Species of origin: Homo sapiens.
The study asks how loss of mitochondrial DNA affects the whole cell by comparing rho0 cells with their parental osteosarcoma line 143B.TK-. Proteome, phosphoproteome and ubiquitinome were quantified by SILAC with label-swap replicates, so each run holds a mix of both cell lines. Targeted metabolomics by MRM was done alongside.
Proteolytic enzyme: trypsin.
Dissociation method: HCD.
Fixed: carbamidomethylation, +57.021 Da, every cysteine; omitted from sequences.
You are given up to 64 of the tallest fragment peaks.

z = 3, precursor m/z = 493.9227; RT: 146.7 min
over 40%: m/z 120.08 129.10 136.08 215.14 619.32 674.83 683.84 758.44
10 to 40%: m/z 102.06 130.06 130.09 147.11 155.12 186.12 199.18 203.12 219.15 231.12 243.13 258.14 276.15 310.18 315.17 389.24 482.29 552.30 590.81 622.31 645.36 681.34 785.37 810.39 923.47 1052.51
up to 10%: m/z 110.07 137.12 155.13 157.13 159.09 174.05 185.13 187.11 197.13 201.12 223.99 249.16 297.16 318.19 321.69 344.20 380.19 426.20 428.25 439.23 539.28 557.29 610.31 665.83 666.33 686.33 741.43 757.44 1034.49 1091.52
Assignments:
m/z 147.11: y1 +K
m/z 276.15: y2 +E
m/z 389.24: y3 +L
m/z 552.30: y4 +Y
m/z 681.34: y5 +E
m/z 810.39: y6 +E
m/z 923.47: y7 +L
m/z 1052.51: y8 +E
m/z 590.81: y9^2 +K
m/z 619.32: y10^2 +G
m/z 683.84: y11^2 +E
m/z 243.13: b2 +LE
m/z 428.25: b4 +GK
m/z 557.29: b5 +E
m/z 1091.52: b9
m/z 129.10: y1-H2O
m/z 130.09: y1-NH3
m/z 258.14: y2-H2O
m/z 1034.49: y8-H2O
m/z 610.31: y10-H2O^2
m/z 674.83: y11-H2O^2
m/z 539.28: b5-H2O
m/z 215.14: a2
m/z 186.12: int(GK)
m/z 297.16: int(EGK-H2O)
m/z 315.17: int(EGK)
m/z 102.06: E immonium
m/z 136.08: Y immonium
Match: LEGKELEEYLEK
Posterior probability: 99%
Modifications: none
Chemical formula: C66H106N14O24
Calculated mass: 1478.7504 Da
Mass error: -2.8 ppm
Backbone bonds with an ion: 11 of 11
From protein: Cleavage and polyadenylation specificity factor subunit 2 (CPSF2, Q9P2I0)
Neutral mass: 1478.746 Da